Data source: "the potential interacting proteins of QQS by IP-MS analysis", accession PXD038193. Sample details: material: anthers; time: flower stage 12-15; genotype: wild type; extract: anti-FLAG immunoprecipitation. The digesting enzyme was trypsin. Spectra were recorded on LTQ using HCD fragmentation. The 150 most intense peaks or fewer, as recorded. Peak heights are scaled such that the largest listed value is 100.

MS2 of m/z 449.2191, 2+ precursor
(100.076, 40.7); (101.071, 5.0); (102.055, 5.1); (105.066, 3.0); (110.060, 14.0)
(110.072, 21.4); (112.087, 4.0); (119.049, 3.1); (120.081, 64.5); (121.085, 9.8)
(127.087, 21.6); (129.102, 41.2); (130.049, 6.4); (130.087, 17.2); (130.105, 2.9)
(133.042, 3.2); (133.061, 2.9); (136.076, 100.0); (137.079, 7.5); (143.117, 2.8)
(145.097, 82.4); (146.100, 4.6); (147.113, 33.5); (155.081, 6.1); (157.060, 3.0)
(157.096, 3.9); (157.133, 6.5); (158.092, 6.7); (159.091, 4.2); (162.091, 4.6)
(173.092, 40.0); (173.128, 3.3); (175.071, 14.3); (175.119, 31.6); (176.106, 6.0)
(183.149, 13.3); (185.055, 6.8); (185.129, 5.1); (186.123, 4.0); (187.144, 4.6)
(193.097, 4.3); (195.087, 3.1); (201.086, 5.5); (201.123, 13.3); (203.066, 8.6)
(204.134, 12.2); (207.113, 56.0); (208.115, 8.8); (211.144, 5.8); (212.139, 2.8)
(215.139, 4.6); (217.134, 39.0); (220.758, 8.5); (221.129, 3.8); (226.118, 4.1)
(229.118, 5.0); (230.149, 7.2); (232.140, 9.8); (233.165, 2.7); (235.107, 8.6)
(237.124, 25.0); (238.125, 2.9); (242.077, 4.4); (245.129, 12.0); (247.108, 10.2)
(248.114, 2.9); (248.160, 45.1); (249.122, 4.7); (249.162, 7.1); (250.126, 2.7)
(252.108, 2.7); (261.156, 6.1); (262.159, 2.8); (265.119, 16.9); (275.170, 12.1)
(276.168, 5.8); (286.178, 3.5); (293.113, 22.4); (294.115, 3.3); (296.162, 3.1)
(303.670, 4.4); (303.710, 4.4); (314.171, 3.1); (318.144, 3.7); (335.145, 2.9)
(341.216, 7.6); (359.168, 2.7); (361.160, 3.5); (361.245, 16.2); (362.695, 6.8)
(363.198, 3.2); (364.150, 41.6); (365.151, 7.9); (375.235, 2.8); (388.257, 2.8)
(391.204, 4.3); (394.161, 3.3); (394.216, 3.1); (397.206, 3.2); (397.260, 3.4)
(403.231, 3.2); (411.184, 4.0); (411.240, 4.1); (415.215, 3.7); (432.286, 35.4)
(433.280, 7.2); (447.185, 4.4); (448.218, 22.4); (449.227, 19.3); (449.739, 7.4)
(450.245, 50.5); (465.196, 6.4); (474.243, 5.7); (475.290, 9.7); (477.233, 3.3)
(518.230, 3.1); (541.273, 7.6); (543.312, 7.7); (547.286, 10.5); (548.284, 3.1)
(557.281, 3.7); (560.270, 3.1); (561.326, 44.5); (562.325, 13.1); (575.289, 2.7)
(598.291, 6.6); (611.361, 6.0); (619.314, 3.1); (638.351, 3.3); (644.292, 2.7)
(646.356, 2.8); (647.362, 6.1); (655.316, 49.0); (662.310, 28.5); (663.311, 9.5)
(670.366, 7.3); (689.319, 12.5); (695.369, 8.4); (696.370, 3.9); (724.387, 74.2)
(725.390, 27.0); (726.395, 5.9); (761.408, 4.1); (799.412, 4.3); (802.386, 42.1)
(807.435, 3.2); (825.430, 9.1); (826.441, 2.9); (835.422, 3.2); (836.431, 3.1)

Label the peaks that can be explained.
129.102 = y1-H2O; 130.087 = y1-NH3; 130.105 = y1-H2O 13C; 136.076 = imm. Y; 137.079 = imm. Y 13C; 147.113 = y1; 175.071 = a2; 185.055 = b2-H2O; 186.123 = y2-H2O; 203.066 = b2; 204.134 = y2; 242.077 = b3-H2O; 275.170 = y3; 388.257 = y4; 475.290 = y5; 638.351 = y6; 695.369 = y7; 696.370 = y7 13C

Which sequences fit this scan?
DSGYSIAGK (0.99)
Probably mixed in: ATYEAITK, 2+, precursor 448.74. Ions: 173.092 = b2; 248.160 = y2; 361.245 = y3; 465.196 = b4; 561.326 = y5; 724.387 = y6; 825.430 = y7